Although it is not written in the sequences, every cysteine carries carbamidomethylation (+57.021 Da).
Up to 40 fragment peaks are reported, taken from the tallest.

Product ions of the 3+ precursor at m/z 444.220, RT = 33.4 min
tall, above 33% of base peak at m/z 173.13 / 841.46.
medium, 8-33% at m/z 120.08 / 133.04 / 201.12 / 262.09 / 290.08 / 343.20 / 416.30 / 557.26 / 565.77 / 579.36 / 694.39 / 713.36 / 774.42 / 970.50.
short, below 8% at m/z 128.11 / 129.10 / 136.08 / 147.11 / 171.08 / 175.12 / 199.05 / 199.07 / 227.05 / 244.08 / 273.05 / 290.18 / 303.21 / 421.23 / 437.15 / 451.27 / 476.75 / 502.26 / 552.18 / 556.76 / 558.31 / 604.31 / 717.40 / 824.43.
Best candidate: SICEFDYLRK 0.99
Modified residues: only the fixed ones
Peak identities:
120.08 imm F
129.10 y1-H2O
133.04 imm C(cam)
136.08 imm Y
147.11 y1
173.13 a2
201.12 b2
262.09 internal-CE-CO
290.08 internal-CE
290.18 y4++
303.21 y2
416.30 y3
421.23 y6++
437.15 internal-CEF
476.75 y7-H2O++
552.18 internal-CEFD
556.76 y8-H2O++
557.26 y8-NH3++
565.77 y8++
579.36 y4
694.39 y5
824.43 y6-NH3
841.46 y6
970.50 y7

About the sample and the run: Conditions of this sample: run type: standard. Fragmentation type: HCD. Material: synthetic peptides.